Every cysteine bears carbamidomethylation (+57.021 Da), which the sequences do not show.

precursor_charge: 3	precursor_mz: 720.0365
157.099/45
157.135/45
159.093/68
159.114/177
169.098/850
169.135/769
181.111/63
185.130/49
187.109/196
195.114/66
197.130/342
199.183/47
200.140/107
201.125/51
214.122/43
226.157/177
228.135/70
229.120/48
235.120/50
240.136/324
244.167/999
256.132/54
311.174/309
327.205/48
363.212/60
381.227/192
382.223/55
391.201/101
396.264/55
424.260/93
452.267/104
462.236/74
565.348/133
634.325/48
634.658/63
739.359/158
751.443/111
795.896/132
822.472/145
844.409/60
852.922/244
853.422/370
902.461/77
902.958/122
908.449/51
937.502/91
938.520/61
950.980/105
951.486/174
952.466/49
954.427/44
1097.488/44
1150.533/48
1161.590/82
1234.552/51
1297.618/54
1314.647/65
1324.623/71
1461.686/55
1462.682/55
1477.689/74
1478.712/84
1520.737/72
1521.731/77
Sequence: VSAPVNLYH[+15.9949]SHDAWLAHPK
ID confidence: 85%
Also possible: none close
Mods: oxidation on H9
Elemental formula: C99H144N28O27
Calculated mass: 2157.0756 Da
Error: +5.6 ppm
Bond coverage: 15 of 18
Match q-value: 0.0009
From protein: Egg-specific protein (693022, Q17219)
Protein's organism: Bombyx mori
Measured neutral mass: 2157.088 Da
Identified fragments: 157.135 (int(LA-CO)) | 159.093 (W immonium) | 159.114 (a2) | 169.098 (b2-H2O) | 169.135 (int(PV-CO)) | 185.130 (int(LA)) | 187.109 (b2) | 197.130 (int(PV)) | 200.140 (int(NL-CO)) | 214.122 (int(VN)) | 226.157 (y2-H2O) | 228.135 (int(NL)) | 235.120 (int(HP)) | 240.136 (b3-H2O) | 244.167 (y2) | 256.132 (int(SAP)) | 311.174 (int(PVN)) | 327.205 (int(VNL)) | 381.227 (y3) | 391.201 (int(NLY)) | 424.260 (int(PVNL)) | 452.267 (y4) | 565.348 (y5) | 634.325 (y16 3+) | 634.658 (y16 3+ isotope) | 739.359 (y12 2+) | 751.443 (y6) | 795.896 (y13 2+) | 822.472 (y7) | 844.409 (y14-NH3 2+) | 852.922 (y14 2+) | 853.422 (y14 2+ isotope) | 902.461 (y15 2+) | 902.958 (y15 2+ isotope) | 937.502 (y8) | 950.980 (y16 2+) | 951.486 (y16 2+ isotope) | 1161.590 (y10) | 1297.618 (y11-NH3) | 1314.647 (y11) | 1477.689 (y12)

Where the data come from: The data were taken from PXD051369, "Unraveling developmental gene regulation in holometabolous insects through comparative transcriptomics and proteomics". The sample was sourced from Bombyx mori. Conditions of this sample: material: whole animal; time: egg, freshly laid (white); stage: egg. The digesting enzyme was trypsin. The instrument was Orbitrap Exploris 480, and the fragmentation method was HCD.